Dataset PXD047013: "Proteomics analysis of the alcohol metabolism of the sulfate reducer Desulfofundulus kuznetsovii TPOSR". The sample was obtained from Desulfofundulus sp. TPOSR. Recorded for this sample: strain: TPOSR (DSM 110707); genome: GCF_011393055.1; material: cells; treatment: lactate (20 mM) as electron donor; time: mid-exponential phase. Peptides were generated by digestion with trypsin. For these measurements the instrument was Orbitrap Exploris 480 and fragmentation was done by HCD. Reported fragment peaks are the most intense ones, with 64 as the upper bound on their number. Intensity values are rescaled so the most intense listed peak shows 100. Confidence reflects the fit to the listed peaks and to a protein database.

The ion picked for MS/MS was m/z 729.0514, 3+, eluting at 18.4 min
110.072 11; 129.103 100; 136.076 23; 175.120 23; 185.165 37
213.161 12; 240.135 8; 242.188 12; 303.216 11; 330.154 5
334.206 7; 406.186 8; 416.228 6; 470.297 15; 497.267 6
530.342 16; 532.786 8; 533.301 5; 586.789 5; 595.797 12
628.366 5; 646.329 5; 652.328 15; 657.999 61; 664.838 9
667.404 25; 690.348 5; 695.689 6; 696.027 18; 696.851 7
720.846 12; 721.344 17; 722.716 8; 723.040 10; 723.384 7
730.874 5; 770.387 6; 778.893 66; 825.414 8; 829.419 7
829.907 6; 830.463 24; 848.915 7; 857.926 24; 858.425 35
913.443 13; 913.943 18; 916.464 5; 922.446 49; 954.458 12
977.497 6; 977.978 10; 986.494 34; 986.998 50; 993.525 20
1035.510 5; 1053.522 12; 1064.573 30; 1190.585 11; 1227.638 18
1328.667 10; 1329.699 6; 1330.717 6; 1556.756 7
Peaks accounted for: 175.120: y_1; 303.216: y_2; 530.342: y_4; 667.404: y_5; 334.206: y_5^2+; 830.463: y_6; 993.525: y_7; 497.267: y_7^2+; 1064.573: y_8; 532.786: y_8^2+; 1227.638: y_9; 1328.667: y_10; 664.838: y_10^2+; 986.998: y_16^2+; 213.161: b_2; 977.978: y_16-H2O^2+; 185.165: a_2; 723.040: prec-H2O^3+; 110.072: Imm-H; 136.076: Imm-Y
Call: VLIEGTPM(+15.99)TYAYYHQVKR
Chance of being right: 0.90
Could also be: none found
PTMs: oxidation on M8 | Elemental formula: C100H153N25O28S | Precursor error: +13.1 ppm | Explained intensity: 34% | Cleavages seen: 10 of 17 | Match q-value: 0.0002 | Residues whose order the peaks leave open: V1-L2, I3-M8, Q15-V16